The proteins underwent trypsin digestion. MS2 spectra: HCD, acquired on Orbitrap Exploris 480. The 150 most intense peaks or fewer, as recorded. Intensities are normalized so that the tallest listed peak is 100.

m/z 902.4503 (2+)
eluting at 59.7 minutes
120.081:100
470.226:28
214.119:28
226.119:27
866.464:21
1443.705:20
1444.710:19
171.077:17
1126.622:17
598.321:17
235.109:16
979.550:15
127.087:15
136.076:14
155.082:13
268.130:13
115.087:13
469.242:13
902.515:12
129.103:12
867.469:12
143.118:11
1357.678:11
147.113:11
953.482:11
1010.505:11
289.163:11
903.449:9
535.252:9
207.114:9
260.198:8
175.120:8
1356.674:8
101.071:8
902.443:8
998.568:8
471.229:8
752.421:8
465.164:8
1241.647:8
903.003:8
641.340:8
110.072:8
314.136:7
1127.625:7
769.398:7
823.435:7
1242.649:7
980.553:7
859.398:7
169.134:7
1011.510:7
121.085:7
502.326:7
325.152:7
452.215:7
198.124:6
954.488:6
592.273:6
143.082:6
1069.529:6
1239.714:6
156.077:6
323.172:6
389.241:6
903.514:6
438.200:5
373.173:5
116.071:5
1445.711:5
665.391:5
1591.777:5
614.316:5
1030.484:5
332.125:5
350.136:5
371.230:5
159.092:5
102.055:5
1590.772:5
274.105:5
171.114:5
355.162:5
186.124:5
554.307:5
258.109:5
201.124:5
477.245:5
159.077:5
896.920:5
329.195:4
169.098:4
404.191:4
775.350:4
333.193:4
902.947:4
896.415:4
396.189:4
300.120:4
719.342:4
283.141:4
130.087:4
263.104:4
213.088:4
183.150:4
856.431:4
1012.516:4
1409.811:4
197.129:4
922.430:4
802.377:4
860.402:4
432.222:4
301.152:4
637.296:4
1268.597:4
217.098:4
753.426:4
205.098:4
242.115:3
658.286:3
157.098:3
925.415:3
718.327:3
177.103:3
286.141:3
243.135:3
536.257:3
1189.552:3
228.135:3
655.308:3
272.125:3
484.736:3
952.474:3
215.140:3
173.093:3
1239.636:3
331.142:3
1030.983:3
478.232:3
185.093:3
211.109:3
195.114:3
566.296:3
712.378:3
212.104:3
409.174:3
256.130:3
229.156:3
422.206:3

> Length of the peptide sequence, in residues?
Its length is 16 residues.

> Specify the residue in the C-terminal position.
K, lysine.

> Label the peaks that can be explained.
147.113 y1; 260.198 y2; 389.241 y3; 502.326 y4; 665.391 y5; 752.421 y6; 866.464 y7; 979.550 y8; 1126.622 y9; 1241.647 y10; 1356.674 y11; 1443.705 y12; 1590.772 y13; 214.119 b3; 129.103 y1-H2O; 130.087 y1-NH3; 371.230 y3-H2O; 186.124 a3; 902.443 precursor^2; 332.125 internal FSD-H2O; 350.136 internal FSD; 465.164 internal FSDD; 478.232 internal INSY; 102.055 imm(E); 120.081 imm(F); 136.076 imm(Y); 121.085 imm(F) 13C; 753.426 y6 13C; 867.469 y7 13C; 902.947 precursor^2 13C; 903.449 precursor^2 13C2; 980.553 y8 13C; 1127.625 y9 13C; 1242.649 y10 13C; 1357.678 y11 13C; 1444.710 y12 13C; 1445.711 y12 13C2; 1591.777 y13 13C

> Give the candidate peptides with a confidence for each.
GGVFSDDFINSYLELK
Confidence in the match: 0.99
Runners-up: n/a